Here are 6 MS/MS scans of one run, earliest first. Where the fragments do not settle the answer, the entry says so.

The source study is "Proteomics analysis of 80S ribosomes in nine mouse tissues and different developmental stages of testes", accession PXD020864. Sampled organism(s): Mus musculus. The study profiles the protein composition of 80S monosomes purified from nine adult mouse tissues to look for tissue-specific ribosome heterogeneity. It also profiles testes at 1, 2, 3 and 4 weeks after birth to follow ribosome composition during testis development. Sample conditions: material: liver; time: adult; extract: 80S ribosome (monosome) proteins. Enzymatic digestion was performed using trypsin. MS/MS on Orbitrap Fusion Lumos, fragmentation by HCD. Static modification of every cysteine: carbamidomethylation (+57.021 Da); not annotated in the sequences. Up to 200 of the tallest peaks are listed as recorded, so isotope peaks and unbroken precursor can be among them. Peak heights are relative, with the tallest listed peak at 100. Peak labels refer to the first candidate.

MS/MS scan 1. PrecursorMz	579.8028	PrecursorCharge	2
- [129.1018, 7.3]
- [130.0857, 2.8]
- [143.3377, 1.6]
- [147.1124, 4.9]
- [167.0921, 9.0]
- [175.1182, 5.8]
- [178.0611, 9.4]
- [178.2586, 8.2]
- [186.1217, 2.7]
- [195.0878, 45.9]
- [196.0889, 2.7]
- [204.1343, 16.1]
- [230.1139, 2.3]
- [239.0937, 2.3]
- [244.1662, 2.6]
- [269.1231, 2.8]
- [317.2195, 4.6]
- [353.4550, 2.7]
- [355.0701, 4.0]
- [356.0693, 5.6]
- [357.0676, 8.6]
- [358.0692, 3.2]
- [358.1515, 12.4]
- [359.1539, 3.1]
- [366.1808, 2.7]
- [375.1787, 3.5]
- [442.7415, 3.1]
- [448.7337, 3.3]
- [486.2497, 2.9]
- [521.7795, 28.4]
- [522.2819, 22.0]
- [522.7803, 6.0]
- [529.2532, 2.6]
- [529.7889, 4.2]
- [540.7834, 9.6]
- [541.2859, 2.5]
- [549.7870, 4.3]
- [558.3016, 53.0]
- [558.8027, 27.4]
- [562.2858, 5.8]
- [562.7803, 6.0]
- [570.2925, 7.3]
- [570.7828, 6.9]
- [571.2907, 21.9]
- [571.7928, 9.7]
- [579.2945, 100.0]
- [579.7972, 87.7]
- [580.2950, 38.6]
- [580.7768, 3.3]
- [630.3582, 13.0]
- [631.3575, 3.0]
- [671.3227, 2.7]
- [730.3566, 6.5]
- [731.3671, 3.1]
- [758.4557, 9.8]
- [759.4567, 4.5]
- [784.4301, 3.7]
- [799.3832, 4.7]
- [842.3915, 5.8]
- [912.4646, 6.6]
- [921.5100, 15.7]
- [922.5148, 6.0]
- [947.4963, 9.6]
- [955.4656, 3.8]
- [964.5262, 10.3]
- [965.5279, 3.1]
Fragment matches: 147.1124 is y1 +K, 204.1343 is y2 +G, 317.2195 is y3 +I, 630.3582 is y6 +GQQ, 964.5262 is y8 +YK(+43.01), 195.0878 is b2 +GH, 358.1515 is b3 +Y, 529.2532 is b4 +K(+43.01), 842.3915 is b7 +GQQ, 129.1018 is y1-18, 130.0857 is y1-17, 784.4301 is y7-17, 947.4963 is y8-17, 167.0921 is a2, 571.2907 is precursor-17^2+, 196.0889 is b2 iso1, 359.1539 is b3 iso1, 571.7928 is precursor-17^2+ iso1, 631.3575 is y6 iso1, 965.5279 is y8 iso1
Candidates, best first:
  GHYK(+43.01)GQQIGK - highly likely, 90%
Modified residues: carbamylation on K4; Elemental formula: C50H79N17O15; Calculated mass: 1157.5942 Da; Precursor neutral mass: 1157.591 Da; Stretches of unproven order: G1-H2, G5-Q7

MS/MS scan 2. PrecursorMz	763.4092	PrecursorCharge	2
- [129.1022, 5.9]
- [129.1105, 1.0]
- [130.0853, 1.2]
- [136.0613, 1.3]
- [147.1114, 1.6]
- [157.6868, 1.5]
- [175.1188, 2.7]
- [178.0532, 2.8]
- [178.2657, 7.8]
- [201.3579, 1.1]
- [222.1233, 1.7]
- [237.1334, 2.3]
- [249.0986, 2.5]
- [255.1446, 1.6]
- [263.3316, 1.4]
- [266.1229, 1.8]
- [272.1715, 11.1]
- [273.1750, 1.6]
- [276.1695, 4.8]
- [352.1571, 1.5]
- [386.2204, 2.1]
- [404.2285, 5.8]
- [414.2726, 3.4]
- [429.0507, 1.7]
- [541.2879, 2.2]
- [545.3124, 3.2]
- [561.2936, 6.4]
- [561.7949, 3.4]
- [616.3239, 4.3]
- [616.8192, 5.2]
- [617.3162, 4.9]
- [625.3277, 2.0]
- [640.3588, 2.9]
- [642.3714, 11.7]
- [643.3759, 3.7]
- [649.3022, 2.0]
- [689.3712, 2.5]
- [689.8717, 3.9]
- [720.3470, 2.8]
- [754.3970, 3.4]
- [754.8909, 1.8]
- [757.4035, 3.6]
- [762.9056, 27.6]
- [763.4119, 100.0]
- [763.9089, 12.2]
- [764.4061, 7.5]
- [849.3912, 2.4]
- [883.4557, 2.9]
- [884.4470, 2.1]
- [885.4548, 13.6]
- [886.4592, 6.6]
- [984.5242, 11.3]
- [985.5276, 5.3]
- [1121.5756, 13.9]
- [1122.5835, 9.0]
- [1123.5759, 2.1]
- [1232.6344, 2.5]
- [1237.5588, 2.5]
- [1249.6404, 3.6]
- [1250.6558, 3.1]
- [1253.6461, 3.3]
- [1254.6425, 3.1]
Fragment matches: 175.1188 is y1 +R, 272.1715 is y2 +P, 642.3714 is y5 +WAI, 757.4035 is y6 +D, 885.4548 is y7 +Q, 984.5242 is y8 +V, 1121.5756 is y9 +H, 561.2936 is y9^2+, 1249.6404 is y10 +Q, 625.3277 is y10^2+, 689.3712 is y11^2+ +K, 276.1695 is b2 +FK, 404.2285 is b3 +Q, 541.2879 is b4 +H, 640.3588 is b5 +V, 1253.6461 is b10, 255.1446 is y2-17, 616.3239 is y10-18^2+, 616.8192 is y10-17^2+, 386.2204 is b3-18, 754.3970 is precursor-17^2+, 762.9056 is precursor^2+, 237.1334 is internal HV, 266.1229 is internal QH, 273.1750 is y2 iso1, 561.7949 is y9^2+ iso1, 617.3162 is y10-17^2+ iso1, 643.3759 is y5 iso1, 689.8717 is y11^2+ iso1, 763.4119 is precursor^2+ iso1, 763.9089 is precursor^2+ iso2, 764.4061 is precursor^2+ iso3, 886.4592 is y7 iso1, 985.5276 is y8 iso1, 1122.5835 is y9 iso1, 1254.6425 is b10 iso1
Candidates, best first:
  FKQHVQDWAIPR selected as M+1 - almost certain, 99%
Modified residues: none; Elemental formula: C71H105N21O17; Calculated mass: 1523.7997 Da; Precursor neutral mass: 1524.804 Da (M+1 peak); Stretches of unproven order: W8-I10

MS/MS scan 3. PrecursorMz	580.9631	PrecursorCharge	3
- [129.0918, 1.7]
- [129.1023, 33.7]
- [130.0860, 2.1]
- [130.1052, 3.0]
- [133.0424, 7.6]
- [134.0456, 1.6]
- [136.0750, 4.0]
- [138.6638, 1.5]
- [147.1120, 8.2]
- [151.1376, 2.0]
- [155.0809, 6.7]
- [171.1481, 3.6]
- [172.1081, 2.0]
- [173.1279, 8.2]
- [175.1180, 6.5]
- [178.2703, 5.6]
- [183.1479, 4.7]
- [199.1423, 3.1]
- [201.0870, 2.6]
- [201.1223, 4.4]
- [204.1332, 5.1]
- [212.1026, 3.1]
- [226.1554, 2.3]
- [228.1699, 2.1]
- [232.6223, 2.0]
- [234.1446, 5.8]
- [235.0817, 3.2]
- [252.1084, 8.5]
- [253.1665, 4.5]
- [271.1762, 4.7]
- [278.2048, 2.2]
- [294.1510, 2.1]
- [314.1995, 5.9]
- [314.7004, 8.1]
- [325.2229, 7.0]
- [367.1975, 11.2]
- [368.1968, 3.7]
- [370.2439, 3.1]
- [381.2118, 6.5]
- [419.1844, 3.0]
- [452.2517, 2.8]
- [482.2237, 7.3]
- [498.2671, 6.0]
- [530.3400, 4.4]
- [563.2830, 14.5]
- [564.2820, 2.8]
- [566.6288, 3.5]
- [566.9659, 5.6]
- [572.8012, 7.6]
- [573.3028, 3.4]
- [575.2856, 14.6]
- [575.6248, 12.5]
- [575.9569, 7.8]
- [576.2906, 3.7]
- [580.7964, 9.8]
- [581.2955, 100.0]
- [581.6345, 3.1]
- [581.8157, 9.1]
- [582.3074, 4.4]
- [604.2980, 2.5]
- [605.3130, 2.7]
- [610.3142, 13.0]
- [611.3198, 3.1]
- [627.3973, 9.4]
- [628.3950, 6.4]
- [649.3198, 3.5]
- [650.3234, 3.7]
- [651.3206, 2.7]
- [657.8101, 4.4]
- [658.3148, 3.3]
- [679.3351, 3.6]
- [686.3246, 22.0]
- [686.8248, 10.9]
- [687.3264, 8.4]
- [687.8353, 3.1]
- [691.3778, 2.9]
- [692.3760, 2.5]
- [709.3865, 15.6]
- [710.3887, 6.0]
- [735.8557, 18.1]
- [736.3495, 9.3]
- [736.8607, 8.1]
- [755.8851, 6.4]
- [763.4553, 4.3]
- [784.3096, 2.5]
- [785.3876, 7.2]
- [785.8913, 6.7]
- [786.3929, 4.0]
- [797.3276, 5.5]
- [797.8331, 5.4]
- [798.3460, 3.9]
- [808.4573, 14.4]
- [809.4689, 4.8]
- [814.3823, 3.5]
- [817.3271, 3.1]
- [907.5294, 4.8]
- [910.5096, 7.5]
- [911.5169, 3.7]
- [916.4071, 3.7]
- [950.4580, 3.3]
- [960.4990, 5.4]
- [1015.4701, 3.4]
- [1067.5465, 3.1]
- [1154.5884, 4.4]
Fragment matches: 147.1120 is y1 +K, 204.1332 is y2 +G, 367.1975 is y3 +Y, 482.2237 is y4 +D, 610.3142 is y5 +K, 709.3865 is y6 +V, 808.4573 is y7 +V, 907.5294 is y8 +V, 1067.5465 is y9 +C, 1154.5884 is y10 +S, 657.8101 is y11^2+ +C, 686.3246 is y12^2+ +G, 735.8557 is y13^2+ +V, 785.3876 is y14^2+ +V, 172.1081 is b1 +(+43.01)-K, 271.1762 is b2 +V, 370.2439 is b3 +V, 294.1510 is b5^2+ +GC, 129.1023 is y1-18, 130.0860 is y1-17, 691.3778 is y6-18, 253.1665 is b2-18, 817.3271 is b7-17, 916.4071 is b8-17, 1015.4701 is b9-17, 679.3351 is b12-17^2+, 575.2856 is precursor-17^3+, 171.1481 is internal VV-28, 199.1423 is internal VV, 228.1699 is internal VK, 133.0424 is imm C(cam), 136.0750 is imm Y, 130.1052 is y1-18 iso1, 134.0456 is imm C(cam) iso1, 575.6248 is precursor-17^3+ iso1, 575.9569 is precursor-17^3+ iso2, 576.2906 is precursor-17^3+ iso3, 611.3198 is y5 iso1, 658.3148 is y11^2+ iso1, 686.8248 is y12^2+ iso1, 687.3264 is y12^2+ iso2, 692.3760 is y6-18 iso1, 710.3887 is y6 iso1, 785.8913 is y14^2+ iso1, 786.3929 is y14^2+ iso2
Candidates, best first:
  (+43.01)-KVVGCSCVVVKDYGK - highly likely, 85%
Modified residues: carbamylation on the N-terminus; Elemental formula: C74H125N21O23S2; Calculated mass: 1739.8699 Da; Precursor neutral mass: 1739.867 Da; Stretches of unproven order: none

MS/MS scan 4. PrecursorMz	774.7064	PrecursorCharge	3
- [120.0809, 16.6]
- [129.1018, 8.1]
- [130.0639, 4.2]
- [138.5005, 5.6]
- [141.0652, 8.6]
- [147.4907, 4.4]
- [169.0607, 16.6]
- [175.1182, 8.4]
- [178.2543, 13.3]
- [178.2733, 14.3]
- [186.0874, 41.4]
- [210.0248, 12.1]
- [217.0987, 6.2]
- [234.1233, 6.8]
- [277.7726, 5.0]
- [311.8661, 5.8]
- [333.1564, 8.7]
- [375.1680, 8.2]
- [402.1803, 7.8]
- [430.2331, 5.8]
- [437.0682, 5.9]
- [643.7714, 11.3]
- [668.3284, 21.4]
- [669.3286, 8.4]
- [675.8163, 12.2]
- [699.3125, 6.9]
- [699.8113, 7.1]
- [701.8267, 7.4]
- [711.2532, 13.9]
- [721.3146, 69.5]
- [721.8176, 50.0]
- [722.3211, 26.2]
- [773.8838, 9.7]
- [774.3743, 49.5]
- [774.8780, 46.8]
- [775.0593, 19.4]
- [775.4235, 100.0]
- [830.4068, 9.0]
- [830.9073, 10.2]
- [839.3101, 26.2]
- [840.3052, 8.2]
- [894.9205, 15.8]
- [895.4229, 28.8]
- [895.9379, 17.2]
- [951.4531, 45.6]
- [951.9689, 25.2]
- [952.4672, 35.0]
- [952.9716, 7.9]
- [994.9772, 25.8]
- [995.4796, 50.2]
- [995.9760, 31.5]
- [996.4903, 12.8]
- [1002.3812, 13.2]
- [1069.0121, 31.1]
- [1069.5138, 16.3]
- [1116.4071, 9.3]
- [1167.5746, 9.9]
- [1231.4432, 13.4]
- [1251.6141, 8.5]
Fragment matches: 668.3284 is y6, 951.4531 is y9 +GPE, 830.4068 is y15^2+, 894.9205 is y16^2+ +E, 994.9772 is y18^2+ +SL, 186.0874 is b2 +AN, 333.1564 is b3 +F, 129.1018 is y1-18, 169.0607 is b2-17, 402.1803 is b4-18, 774.3743 is precursor^3+, 120.0809 is imm F, 669.3286 is y6 iso1, 830.9073 is y15^2+ iso1, 895.4229 is y16^2+ iso1, 995.4796 is y18^2+ iso1, 995.9760 is y18^2+ iso2
Candidates, best first:
  ANFSLEDIQHSKGPEPYSSSK selected as M+1 - more likely than not, 80%
  ANFSLEDIQ(+0.98)HSKGPEPYSSSK - less likely, 10%
Precursor neutral mass: 2321.097 Da (M+1 peak)

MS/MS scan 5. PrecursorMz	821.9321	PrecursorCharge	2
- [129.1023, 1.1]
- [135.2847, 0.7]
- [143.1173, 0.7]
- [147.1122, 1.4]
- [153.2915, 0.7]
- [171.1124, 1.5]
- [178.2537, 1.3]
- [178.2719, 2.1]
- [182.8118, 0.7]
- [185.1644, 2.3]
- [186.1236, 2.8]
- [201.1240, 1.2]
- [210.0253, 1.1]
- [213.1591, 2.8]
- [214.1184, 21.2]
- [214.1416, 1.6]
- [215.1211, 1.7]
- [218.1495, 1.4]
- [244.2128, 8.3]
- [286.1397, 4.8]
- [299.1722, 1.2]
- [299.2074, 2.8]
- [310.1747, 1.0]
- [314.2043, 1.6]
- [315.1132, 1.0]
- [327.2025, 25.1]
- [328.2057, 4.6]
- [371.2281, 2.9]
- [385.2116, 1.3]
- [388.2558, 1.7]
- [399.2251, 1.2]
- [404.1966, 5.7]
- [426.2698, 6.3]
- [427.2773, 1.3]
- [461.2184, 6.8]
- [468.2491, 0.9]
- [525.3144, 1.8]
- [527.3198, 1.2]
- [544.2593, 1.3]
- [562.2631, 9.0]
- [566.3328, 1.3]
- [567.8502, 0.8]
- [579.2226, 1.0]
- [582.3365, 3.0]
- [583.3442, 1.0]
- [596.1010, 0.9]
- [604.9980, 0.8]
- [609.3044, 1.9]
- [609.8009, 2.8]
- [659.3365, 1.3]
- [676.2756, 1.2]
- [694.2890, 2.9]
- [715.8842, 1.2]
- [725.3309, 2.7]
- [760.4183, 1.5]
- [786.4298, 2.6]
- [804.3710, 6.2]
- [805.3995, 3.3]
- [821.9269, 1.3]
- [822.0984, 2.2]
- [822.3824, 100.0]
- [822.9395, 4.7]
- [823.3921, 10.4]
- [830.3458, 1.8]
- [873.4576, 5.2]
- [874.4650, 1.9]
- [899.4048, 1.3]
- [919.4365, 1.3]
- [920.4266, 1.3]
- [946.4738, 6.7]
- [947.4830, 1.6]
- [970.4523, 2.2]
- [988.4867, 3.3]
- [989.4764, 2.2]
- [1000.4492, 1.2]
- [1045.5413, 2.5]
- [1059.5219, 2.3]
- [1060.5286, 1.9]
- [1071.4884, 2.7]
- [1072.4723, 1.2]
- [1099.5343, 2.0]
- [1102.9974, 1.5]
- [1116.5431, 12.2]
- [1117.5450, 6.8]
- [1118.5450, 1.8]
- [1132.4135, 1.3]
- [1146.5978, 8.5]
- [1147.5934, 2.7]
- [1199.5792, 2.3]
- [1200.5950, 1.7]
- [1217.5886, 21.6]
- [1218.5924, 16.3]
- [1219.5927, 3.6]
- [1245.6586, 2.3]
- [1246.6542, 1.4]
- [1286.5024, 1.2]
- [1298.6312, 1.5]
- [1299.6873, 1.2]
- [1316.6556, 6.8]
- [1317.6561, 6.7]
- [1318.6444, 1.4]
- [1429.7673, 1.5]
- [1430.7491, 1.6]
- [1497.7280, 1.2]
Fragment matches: 147.1122 is y1 +K, 218.1495 is y2 +A, 388.2558 is y4 +GL, 525.3144 is y5 +H, 582.3365 is y6 +G, 786.4298 is y8 +GF, 873.4576 is y9 +S, 988.4867 is y10 +D, 1059.5219 is y11 +A, 1116.5431 is y12 +G, 1217.5886 is y13 +T, 609.3044 is y13^2+, 1316.6556 is y14 +V, 214.1184 is b2 +(+43.01)-AV, 327.2025 is b3 +L, 426.2698 is b4 +V, 527.3198 is b5 +T, 129.1023 is y1-18, 201.1240 is y2-17, 314.2043 is y3-17, 371.2281 is y4-17, 1199.5792 is y13-18, 566.3328 is b6-18, 186.1236 is a2, 299.2074 is a3, 821.9269 is precursor^2+, 143.1173 is internal GL-28, 171.1124 is internal GL, 185.1644 is internal VL-28, 213.1591 is internal VL, 215.1211 is b2 iso1, 328.2057 is b3 iso1, 427.2773 is b4 iso1, 583.3442 is y6 iso1, 609.8009 is y13^2+ iso1, 874.4650 is y9 iso1, 1060.5286 is y11 iso1, 1117.5450 is y12 iso1, 1118.5450 is y12 iso2, 1218.5924 is y13 iso1, 1219.5927 is y13 iso2, 1317.6561 is y14 iso1
Candidates, best first:
  (+43.01)-AVLVTGADSGFGHGLAK - highly likely, 90%
Modified residues: carbamylation on the N-terminus; Elemental formula: C72H115N21O23; Calculated mass: 1641.8475 Da; Precursor neutral mass: 1641.850 Da; Stretches of unproven order: A1-V2, G10-F11, G14-L15

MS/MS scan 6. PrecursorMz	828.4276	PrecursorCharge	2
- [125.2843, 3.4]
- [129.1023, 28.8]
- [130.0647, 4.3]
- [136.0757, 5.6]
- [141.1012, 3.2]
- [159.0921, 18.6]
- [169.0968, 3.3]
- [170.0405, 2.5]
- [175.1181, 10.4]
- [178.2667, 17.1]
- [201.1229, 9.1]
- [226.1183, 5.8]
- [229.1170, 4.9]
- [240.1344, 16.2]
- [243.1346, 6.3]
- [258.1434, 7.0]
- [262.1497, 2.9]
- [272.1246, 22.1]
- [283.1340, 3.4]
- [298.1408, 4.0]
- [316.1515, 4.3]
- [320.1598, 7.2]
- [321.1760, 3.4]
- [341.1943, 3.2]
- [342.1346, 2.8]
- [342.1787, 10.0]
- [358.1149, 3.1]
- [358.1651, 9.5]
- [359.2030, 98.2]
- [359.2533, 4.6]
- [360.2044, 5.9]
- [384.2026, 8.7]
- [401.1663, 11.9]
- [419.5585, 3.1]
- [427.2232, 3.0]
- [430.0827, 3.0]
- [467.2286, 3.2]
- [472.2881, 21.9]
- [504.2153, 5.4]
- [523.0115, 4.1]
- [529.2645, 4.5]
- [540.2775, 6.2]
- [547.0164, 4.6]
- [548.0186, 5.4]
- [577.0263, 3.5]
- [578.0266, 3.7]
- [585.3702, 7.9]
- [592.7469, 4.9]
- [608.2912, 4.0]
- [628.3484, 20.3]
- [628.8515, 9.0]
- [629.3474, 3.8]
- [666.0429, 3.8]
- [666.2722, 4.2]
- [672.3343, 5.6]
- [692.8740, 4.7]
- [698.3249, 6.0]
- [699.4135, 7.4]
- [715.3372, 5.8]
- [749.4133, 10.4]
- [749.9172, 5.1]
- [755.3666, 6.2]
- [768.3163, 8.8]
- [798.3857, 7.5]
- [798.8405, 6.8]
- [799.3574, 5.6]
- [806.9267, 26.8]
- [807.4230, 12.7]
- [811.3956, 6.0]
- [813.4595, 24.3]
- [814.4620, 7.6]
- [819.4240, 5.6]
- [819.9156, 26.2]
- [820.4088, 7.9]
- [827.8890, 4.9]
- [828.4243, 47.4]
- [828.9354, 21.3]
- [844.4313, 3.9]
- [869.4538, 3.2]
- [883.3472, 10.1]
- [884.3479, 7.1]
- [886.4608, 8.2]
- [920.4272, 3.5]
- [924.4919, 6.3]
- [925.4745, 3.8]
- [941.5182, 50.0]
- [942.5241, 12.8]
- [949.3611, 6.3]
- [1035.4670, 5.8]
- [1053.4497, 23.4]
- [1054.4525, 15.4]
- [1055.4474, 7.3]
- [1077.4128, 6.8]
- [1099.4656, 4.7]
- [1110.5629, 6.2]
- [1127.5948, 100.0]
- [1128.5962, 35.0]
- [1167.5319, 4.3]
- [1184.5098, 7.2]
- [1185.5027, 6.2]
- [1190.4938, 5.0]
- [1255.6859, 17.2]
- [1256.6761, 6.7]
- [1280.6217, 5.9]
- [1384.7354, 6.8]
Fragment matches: 175.1181 is y1 +R, 262.1497 is y2 +S, 359.2030 is y3 +P, 472.2881 is y4 +L, 585.3702 is y5 +L, 699.4135 is y6 +N, 813.4595 is y7 +N, 941.5182 is y8 +Q, 1127.5948 is y9 +W, 1255.6859 is y10 +K, 628.3484 is y10^2+, 1384.7354 is y11 +E, 692.8740 is y11^2+, 749.4133 is y12^2+ +L, 272.1246 is b2 +(+43.01)-DL, 401.1663 is b3 +E, 529.2645 is b4 +K, 715.3372 is b5 +W, 341.1943 is y3-18, 342.1787 is y3-17, 924.4919 is y8-17, 1110.5629 is y9-17, 698.3249 is b5-17, 1167.5319 is b9-17, 1280.6217 is b10-17, 819.4240 is precursor-18^2+, 819.9156 is precursor-17^2+, 828.4243 is precursor^2+, 240.1344 is internal EK-18, 243.1346 is internal LE, 258.1434 is internal EK, 159.0921 is imm W, 360.2044 is y3 iso1, 628.8515 is y10^2+ iso1, 629.3474 is y10^2+ iso2, 749.9172 is y12^2+ iso1, 814.4620 is y7 iso1, 942.5241 is y8 iso1, 1128.5962 is y9 iso1
Candidates, best first:
  (+43.01)-DLEKWQNNLLPSR - highly likely, 90%
Modified residues: carbamylation on the N-terminus; Elemental formula: C72H114N22O23; Calculated mass: 1654.8427 Da; Precursor neutral mass: 1654.841 Da; Stretches of unproven order: none